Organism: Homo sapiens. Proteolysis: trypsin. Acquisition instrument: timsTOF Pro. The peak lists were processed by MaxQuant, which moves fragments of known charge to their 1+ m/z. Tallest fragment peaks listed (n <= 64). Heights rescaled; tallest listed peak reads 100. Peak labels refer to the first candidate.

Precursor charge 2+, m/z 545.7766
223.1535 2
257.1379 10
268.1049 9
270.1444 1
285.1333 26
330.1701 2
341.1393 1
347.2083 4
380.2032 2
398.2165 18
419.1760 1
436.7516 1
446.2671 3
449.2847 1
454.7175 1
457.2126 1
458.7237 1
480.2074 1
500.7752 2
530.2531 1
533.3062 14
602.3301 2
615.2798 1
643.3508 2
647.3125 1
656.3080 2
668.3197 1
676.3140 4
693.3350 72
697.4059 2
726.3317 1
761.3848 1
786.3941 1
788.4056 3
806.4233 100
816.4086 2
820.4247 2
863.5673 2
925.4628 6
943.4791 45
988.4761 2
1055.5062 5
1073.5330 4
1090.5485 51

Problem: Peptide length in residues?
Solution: 9 residues long.

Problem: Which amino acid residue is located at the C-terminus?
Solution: R, arginine.

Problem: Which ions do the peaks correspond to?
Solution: 347.2083 = y(3), 446.2671 = y(4), 533.3062 = y(5), 693.3350 = y(6), 806.4233 = y(7), 943.4791 = y(8), 285.1333 = b(2), 398.2165 = b(3), 458.7237 = b(8)^2, 676.3140 = y(6)-NH3, 788.4056 = y(7)-H2O, 925.4628 = y(8)-H2O, 380.2032 = b(3)-H2O, 726.3317 = b(6)-H2O, 257.1379 = a(2), 1090.5485 = precursor

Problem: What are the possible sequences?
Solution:
- FHLC(+57.02)SVATR (99%)